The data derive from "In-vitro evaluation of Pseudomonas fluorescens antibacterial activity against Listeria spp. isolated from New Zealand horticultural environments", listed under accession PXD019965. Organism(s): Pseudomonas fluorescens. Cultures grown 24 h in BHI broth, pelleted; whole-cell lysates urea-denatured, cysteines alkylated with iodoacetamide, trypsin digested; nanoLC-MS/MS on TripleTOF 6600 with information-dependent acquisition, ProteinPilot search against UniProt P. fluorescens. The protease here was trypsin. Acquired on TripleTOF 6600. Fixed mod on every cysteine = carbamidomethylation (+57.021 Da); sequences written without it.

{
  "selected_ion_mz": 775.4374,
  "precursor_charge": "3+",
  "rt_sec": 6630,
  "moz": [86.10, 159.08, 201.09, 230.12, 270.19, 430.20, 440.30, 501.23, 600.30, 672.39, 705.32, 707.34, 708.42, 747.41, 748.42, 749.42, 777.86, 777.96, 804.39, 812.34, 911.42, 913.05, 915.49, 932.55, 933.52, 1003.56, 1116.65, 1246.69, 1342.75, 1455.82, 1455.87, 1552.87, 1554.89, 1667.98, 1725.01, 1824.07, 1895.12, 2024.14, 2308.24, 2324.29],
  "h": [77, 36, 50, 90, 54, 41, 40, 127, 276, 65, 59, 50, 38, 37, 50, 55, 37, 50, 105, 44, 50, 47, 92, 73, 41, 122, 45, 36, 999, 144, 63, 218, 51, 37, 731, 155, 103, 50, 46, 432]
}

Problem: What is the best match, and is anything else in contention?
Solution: {"TGAAEAVGLVLPELAGKLTGMAVR": 0.99}

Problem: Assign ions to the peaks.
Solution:
| m/z | ion |
|---|---|
| 86.10 | immonium L/I |
| 159.08 | b_2 |
| 201.09 | int. AE |
| 230.12 | b_3 |
| 430.20 | b_5 |
| 501.23 | b_6 |
| 600.30 | b_7 |
| 747.41 | y_7 |
| 777.96 | y_15++ |
| 932.55 | y_9 |
| 1003.56 | y_10 |
| 1116.65 | y_11 |
| 1342.75 | y_13 |
| 1455.82 | y_14 |
| 1554.89 | y_15 |
| 1667.98 | y_16 |
| 1725.01 | y_17 |
| 1824.07 | y_18 |
| 1895.12 | y_19 |
| 2024.14 | y_20 |
| 2324.29 | p |